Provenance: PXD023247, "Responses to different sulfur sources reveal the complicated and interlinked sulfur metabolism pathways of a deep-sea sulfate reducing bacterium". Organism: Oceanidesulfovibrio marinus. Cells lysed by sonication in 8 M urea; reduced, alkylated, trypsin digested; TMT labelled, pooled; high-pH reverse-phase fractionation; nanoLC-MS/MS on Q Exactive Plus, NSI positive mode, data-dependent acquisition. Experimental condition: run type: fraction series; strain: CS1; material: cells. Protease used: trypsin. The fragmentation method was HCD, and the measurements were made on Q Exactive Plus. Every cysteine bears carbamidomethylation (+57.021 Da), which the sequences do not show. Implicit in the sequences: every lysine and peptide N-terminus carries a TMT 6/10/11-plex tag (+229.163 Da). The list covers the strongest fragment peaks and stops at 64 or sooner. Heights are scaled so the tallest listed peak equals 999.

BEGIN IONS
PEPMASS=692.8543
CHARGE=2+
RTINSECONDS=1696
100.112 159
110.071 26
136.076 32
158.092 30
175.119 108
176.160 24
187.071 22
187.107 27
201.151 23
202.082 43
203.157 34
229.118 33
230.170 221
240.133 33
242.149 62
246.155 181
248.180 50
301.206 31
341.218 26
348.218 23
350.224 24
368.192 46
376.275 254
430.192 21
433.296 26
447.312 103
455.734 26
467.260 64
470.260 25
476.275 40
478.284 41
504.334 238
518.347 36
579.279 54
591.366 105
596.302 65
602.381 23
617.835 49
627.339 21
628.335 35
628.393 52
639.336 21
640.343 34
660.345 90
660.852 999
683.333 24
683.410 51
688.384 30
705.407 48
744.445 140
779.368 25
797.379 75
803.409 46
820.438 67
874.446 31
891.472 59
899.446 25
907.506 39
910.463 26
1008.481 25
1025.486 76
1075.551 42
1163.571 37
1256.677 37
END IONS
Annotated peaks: 175.119 [y1 +R], 246.155 [y2 +A], 1008.481 [y8], 158.092 [y1-NH3], 1075.551 [b7-CH4SO], 660.852 [prec-CH4SO²⁺], 136.076 [Y immonium], 230.170 [tag ion]
Matches:
- M(ox)EEYVLEAR (0.90)
Mods: oxidation on M1
Matched intensity: 36%
Backbone bonds with an ion: 3 of 8
Protein: Polysaccharide export protein (DQK91_20355, A0A6P1ZE79)
Location: 98-106
Organism: Oceanidesulfovibrio marinus
Residues whose order the peaks leave open: E2-E7